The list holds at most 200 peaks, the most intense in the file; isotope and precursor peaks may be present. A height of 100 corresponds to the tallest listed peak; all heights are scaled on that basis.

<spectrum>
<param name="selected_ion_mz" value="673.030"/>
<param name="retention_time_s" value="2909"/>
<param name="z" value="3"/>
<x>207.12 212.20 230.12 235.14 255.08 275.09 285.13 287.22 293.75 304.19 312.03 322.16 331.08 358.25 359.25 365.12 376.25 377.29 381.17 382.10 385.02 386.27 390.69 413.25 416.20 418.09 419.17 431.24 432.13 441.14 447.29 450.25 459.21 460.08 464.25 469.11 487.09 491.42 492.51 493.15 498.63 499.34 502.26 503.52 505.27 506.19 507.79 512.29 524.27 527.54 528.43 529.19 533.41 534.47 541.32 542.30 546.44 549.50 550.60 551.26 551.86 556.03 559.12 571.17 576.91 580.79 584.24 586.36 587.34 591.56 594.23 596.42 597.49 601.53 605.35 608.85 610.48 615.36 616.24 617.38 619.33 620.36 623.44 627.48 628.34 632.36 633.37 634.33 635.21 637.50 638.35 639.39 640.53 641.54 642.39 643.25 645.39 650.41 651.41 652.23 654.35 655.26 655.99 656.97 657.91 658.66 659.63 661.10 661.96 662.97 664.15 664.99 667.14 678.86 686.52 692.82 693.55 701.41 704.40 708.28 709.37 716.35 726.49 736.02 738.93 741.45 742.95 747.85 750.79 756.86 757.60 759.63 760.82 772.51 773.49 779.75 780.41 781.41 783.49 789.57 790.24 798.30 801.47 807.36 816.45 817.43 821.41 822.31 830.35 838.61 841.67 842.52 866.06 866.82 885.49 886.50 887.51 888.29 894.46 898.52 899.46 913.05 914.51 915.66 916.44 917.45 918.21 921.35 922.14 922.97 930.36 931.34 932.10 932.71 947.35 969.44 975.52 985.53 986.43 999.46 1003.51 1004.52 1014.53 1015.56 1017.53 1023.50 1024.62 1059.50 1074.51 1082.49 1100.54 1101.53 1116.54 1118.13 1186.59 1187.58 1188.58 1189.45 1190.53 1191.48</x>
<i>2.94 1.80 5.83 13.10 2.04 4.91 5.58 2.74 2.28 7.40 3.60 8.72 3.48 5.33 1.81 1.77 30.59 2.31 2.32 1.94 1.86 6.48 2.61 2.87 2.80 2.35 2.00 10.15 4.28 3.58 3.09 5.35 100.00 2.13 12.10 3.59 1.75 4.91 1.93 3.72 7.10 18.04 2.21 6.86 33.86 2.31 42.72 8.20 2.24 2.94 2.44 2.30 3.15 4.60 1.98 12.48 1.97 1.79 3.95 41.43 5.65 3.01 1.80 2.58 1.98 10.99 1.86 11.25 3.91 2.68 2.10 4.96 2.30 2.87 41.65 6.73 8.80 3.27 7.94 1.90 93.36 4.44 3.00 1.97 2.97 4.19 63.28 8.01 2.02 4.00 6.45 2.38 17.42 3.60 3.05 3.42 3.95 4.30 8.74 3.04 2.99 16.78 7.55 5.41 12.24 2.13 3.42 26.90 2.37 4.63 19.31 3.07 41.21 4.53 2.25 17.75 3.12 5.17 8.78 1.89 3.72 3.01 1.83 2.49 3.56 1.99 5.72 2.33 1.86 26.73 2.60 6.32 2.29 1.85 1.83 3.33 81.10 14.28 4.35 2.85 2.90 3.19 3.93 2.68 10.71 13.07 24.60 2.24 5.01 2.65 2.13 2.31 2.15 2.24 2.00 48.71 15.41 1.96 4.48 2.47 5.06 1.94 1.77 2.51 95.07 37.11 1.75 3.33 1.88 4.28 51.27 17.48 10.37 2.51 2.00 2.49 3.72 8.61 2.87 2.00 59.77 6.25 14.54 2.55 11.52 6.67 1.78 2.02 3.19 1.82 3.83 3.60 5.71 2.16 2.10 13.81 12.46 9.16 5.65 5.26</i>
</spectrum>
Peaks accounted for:
b1 287.22
y1 376.25
y1 isotope 377.29
b2 386.27
b7^2 or y5^2 459.21
b3 499.34
y2 505.27
y2 isotope 506.19
y6^2 507.79
y7^2 or b9^2 551.26
b4 586.36
b4 isotope 587.34
b10-H2O^2 610.48
b10^2 619.33
y3 633.37
y3 isotope 634.33
precursor-H2O^3 667.14
b11^2 692.82
b12^2 756.86
y4 780.41
y4 isotope 781.41
b6 801.47
y12^2 816.45
b13^2 821.41
b7 916.44
y5 917.45
b8-H2O 985.53
b8 1003.51
b8 isotope 1004.52
y6 1014.53
y6 isotope 1015.56
b9 1100.54
Match: [TMT6plex]-GVLSSQDSPHFQEK[TMT6plex] 99%
Modifications: a TMT 6/10/11-plex tag on the N-terminus and a TMT 6/10/11-plex tag on K14
Chemical formula: C83[13C]8H143N21[15N]2O28
Monoisotopic mass: 2016.0682 Da
Explained intensity: 51%
Bonds covered: 12 of 13
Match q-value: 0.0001
Precursor neutral mass: 2016.068 Da
Order not fixed by the main ion series: S5-Q6

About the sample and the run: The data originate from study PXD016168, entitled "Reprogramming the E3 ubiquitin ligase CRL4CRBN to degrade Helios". Sample species: Homo sapiens. Experimental condition: run type: fraction series; strain: Jurkat; material: cells; health: T-cell acute lymphoblastic leukemia cell line; time: 4 hours; tmt channels: vehicle (DMSO) x3, ALV1 1 µM, ALV2 1 µM; fraction: 6. Proteins were cut into peptides with trypsin. The fragmentation method was CID, and the measurements were made on Orbitrap Fusion Lumos. Low-resolution MS/MS; allow 0.5 m/z on fragment masses.